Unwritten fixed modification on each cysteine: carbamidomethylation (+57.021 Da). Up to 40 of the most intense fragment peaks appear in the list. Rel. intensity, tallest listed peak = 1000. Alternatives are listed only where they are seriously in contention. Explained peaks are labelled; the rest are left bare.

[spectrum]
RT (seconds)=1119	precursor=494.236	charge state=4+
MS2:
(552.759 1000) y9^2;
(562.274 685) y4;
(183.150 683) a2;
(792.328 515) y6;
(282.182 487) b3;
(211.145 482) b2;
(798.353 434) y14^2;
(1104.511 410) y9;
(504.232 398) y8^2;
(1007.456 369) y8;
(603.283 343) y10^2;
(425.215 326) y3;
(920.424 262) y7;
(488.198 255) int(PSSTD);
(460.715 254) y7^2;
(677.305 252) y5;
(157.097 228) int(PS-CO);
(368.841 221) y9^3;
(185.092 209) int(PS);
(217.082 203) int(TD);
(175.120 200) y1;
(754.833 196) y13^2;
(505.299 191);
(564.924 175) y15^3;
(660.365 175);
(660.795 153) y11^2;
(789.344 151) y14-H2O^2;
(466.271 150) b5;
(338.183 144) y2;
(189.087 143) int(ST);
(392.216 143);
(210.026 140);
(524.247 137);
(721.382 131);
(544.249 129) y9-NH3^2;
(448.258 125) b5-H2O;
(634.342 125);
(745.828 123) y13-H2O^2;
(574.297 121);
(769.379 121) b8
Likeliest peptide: PLAPSSTDTPSKDDHSYR
Certainty: high
Runners-up: none found
Modified residues: none | Elemental formula: C83H128N24O32 | Calculated mass: 1972.9126 Da | Matched intensity: 89% | Cleavages seen: 15 of 17 | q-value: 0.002 | Protein match: Chromosome 4, complete genome (FG09800.1, I1RZG0) | Taxon: Gibberella zeae | Residues whose order the peaks leave open: P1-L2, S6-T7

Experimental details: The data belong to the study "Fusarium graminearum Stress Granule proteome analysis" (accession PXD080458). Sample from Fusarium graminearum. The proteins had been digested by trypsin. The mass spectrometer was Q Exactive.